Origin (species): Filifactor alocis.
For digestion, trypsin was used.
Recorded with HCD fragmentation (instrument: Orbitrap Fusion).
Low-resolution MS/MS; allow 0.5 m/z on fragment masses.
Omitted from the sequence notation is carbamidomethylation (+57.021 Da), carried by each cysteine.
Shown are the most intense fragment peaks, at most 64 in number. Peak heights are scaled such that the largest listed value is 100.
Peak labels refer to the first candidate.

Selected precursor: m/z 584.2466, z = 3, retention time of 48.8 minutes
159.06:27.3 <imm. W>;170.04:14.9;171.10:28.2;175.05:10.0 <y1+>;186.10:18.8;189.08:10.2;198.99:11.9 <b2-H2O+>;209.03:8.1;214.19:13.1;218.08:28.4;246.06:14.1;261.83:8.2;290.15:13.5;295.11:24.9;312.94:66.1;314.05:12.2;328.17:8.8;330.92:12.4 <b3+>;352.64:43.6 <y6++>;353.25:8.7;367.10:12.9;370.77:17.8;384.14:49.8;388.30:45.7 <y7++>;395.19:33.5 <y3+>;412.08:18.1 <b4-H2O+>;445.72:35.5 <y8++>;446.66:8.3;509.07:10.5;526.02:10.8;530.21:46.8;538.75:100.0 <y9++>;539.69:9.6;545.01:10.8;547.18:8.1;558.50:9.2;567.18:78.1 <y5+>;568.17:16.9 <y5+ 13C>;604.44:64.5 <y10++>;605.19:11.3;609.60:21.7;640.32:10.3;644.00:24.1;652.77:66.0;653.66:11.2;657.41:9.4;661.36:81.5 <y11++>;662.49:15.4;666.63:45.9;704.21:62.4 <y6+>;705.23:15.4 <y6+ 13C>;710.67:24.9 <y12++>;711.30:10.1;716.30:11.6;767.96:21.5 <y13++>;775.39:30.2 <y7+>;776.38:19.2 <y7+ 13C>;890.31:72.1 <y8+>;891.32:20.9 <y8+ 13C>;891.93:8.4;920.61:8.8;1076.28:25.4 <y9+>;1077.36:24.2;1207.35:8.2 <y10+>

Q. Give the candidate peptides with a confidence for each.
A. ESNVNMWDAHGDGYR
Conf.: 99%

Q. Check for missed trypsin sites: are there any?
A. Count: 0.